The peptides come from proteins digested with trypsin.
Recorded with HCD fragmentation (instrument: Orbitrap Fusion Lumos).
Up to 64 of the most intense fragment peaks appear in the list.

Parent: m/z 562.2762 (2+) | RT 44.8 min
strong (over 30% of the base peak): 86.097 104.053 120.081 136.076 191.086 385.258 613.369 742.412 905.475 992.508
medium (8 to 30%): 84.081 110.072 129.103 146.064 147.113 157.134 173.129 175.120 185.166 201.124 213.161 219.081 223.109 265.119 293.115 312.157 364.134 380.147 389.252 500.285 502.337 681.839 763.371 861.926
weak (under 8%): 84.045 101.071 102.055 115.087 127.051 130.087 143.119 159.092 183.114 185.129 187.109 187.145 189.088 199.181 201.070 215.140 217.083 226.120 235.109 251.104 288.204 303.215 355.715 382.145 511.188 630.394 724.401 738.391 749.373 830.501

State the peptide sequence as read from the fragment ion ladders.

Precursor m/z 562.2762, charge 2+, neutral mass 1122.538 Da.

From a start of water plus a proton (19.018), the y ions read from the C-terminal end:
y1 175.120: +156.102 = R
y2 288.204: +113.084 = L/I
y3 385.258: +97.054 = P
y4 500.285: +115.027 = D
y5 613.369: +113.084 = L/I
y6 742.412: +129.043 = E
y7 905.475: +163.063 = Y
y8 992.508: +87.033 = S
Beyond the last y ion, up to the whole peptide (MH+): 131.04 = M

Stepping through the b ions from the N-terminus, beginning from a proton (1.007):
b2 219.081: +218.074 = possibly A + M(+15.99), or M + S
b3 382.145: +163.064 = Y
b4 511.188: +129.043 = E

Matched peptide: MSYELDPLR. Calculated mass: 1122.538 Da. These steps cannot tell L from I.

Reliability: near certain
Annotation: Imm-E-H2O at 84.045, Imm-L/I at 86.097, Imm-E at 102.055, Imm-M at 104.053, Imm-Y at 136.076, y1 at 175.120, a2 at 191.086, b2-H2O at 201.070, b2 at 219.081, internal SY-CO at 223.109, internal SY at 251.104, internal YE-CO at 265.119, y2 at 288.204, internal YE at 293.115, b3-H2O at 364.134, internal SYE at 380.147, b3 at 382.145, y3 at 385.258, y4 at 500.285, b4 at 511.188, y5 at 613.369, y6-H2O at 724.401, y6 at 742.412, y7 at 905.475, y8 at 992.508